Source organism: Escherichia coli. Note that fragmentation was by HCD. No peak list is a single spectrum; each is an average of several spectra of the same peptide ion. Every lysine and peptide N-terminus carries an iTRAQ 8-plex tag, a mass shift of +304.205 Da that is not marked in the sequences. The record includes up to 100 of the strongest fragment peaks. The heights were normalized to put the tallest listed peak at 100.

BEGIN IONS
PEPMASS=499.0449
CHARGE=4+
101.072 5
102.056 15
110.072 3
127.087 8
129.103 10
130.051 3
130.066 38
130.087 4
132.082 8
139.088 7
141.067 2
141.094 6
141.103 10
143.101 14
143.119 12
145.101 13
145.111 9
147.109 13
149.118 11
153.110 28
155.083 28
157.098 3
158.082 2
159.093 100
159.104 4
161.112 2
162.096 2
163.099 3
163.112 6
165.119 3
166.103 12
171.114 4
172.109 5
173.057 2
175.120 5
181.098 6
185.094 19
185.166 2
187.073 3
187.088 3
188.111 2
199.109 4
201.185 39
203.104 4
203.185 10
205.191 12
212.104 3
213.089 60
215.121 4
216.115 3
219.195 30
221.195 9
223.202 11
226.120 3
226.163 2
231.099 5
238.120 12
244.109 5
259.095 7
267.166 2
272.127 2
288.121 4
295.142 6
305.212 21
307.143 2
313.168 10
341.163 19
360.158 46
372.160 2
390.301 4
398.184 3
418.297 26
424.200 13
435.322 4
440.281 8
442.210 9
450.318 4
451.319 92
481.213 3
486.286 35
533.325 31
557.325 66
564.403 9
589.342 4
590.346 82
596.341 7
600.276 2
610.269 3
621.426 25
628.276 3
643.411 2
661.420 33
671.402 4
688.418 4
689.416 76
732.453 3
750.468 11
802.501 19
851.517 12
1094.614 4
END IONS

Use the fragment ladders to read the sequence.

Given a precursor m/z of 499.0449 and a charge of 4+, the neutral mass equals 1992.150 Da.

Starting from water plus a proton (19.018), the y series reads from the C-terminus:
y1 451.319: +432.301 = K(+304.21)
y2 564.403: +113.084 = L/I
y3 621.426: +57.023 = G
y4 750.468: +129.042 = E
y5 851.517: +101.049 = T
y7 1094.614: +243.097 = a gap (could be D + Q, or E + N, or G + W, in either order)
Whole peptide (MH+) minus the last y ion: 898.54 = an unresolved gap

b-ion ladder, read starting at the N-terminus, from a single proton (1.007):
b1 418.297: +417.290 = L/I with the terminal +304.21
b2 533.325: +115.028 = D
b3 590.346: +57.021 = G
b4 689.416: +99.070 = V
b5 802.501: +113.085 = L/I

Given the precursor mass, the b ion at 802.501 and the y ion at 1094.614 break bonds that are 97.05 apart: P

Reading, N- to C-terminus: LDGVLP(243.097 Da)TEGLK (unresolved stretches are given as masses). Each L may be isoleucine.

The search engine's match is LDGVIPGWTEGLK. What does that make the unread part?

243.097 = GW (calculated 243.101)
Calculated mass 1992.151 Da; observed 1992.150 Da.

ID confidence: near certain
Ions assigned: imm(E) = 102.056 | imm(W) = 159.093 | y1²⁺ = 226.163 | int. DGV = 272.127 | int. TEG = 288.121 | intact tag = 305.212 | int. PGW = 341.163 | a1 = 390.301 | b1 = 418.297 | int. PGWT = 442.210 | y1 = 451.319 | b2 = 533.325 | y2 = 564.403 | b3 = 590.346 | y8²⁺ = 596.341 | y3 = 621.426 | int. PGWTEG = 628.276 | a4 = 661.420 | b4-H2O = 671.402 | b4 = 689.416 | y4-H2O = 732.453 | y4 = 750.468 | b5 = 802.501 | y5 = 851.517 | y7 = 1094.614